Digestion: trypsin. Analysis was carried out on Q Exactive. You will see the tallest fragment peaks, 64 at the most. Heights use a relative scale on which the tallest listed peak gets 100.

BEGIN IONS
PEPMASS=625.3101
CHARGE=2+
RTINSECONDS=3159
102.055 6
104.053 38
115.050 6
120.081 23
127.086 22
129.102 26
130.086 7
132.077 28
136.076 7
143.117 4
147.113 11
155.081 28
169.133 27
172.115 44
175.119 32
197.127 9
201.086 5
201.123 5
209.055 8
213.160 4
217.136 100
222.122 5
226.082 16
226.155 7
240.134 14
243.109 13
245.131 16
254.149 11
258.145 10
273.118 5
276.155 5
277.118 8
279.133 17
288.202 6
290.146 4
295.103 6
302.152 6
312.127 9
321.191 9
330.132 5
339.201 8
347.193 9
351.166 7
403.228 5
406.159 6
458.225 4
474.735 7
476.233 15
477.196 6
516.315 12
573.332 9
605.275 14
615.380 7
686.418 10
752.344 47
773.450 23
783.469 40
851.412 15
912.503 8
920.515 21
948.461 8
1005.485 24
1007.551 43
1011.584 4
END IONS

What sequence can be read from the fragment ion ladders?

The neutral mass of the precursor (m/z 625.3101, 2+) is 1248.606 Da.

Start at 19.018 (water plus a proton) and follow the y series from the C-terminus:
y1 147.113: +128.095 = K
y2 276.155: +129.042 = E
y3 347.193: +71.038 = A
y4 476.233: +129.040 = E
y5 605.275: +129.042 = E
y6 752.344: +147.069 = F
y7 851.412: +99.068 = V
y8 948.461: +97.049 = P
y9 1005.485: +57.024 = G
Step from the final y ion to the whole peptide (MH+): 244.13 = a gap that may be F + P, or L/I + M (this step gives no order)

Beginning at a proton (1.007), read the b ions from the N-terminus:
b2 245.131: +244.124 = a gap that may be F + P, or L/I + M (this step gives no order)
b3 302.152: +57.021 = G

That gives {244.124}GPVFEEAEK; these steps do not settle the rest.

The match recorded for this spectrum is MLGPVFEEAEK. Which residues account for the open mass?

244.124: ML, 244.125 by calculation
Calculated mass 1248.606 Da; observed 1248.606 Da.

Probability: 0.99
What each peak is: 102.055 = immonium E, 104.053 = immonium M, 120.081 = immonium F, 129.102 = y1-H2O+, 130.086 = y1-NH3+, 147.113 = y1+, 217.136 = a2+, 245.131 = b2+, 254.149 = internal GPV, 258.145 = y2-H2O+, 276.155 = y2+, 302.152 = b3+, 347.193 = y3+, 406.159 = internal FEE, 458.225 = y4-H2O+, 474.735 = y8++, 476.233 = y4+, 477.196 = internal FEEA, 605.275 = y5+, 752.344 = y6+, 851.412 = y7+, 948.461 = y8+, 1005.485 = y9+
Probably co-isolated: NQSFSAVLIDR, 2+, precursor 625.33. Ions: 175.119 = y1+, 243.109 = b2+, 290.146 = y2+, 403.228 = y3+, 516.315 = y4+, 615.380 = y5+, 686.418 = y6+, 773.450 = y7+, 920.515 = y8+, 1007.551 = y9+